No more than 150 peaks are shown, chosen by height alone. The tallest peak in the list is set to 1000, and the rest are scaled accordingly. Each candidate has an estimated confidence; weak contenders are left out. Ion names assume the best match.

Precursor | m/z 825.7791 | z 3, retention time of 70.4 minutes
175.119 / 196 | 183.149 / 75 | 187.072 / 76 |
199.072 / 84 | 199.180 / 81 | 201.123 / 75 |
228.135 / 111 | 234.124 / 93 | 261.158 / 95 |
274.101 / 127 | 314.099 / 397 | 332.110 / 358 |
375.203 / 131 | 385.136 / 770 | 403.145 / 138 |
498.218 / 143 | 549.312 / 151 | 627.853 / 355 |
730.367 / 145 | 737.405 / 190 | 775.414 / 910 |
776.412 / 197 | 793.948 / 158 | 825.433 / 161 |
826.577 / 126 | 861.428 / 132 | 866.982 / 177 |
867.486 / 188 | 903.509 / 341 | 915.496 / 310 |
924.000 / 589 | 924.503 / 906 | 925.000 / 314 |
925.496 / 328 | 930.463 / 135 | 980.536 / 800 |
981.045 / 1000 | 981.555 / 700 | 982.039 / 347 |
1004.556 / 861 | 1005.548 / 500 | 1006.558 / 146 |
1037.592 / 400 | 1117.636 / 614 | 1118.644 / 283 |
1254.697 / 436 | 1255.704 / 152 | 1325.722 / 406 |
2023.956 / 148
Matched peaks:
175.119 y1 +R
549.312 y4 +FQV
775.414 y6 +PE
903.509 y7 +K
1004.556 y8 +T
1117.636 y9 +I
1254.697 y10 +H
627.853 y10 2+
1325.722 y11 +A
866.982 y14 2+ +FLF
924.000 y15 2+ +N
980.536 y16 2+ +L
332.110 b3 +ESD
403.145 b4 +A
915.496 y15-NH3 2+
199.072 b2-H2O
314.099 b3-H2O
385.136 b4-H2O
498.218 b5-H2O
187.072 int(DA)
228.135 int(LN)
261.158 int(FL)
375.203 int(LNF)
776.412 y6 isotope
867.486 y14 2+ isotope
924.503 y15 2+ isotope
925.000 y15 2+ 2nd isotope
925.496 y15 2+ 3rd isotope
981.045 y16 2+ isotope
981.555 y16 2+ 2nd isotope
1118.644 y9 isotope
1255.704 y10 isotope
Putative peptide: ESDALLNFLFAHITKPEFQVR (prob. 90%)
Formula: C115H175N29O32; Error: +7.9 ppm; Explained intensity: 80%; Neutral mass: 2474.315 Da

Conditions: The peptides come from proteins digested with trypsin. Acquired on Q Exactive HF with HCD.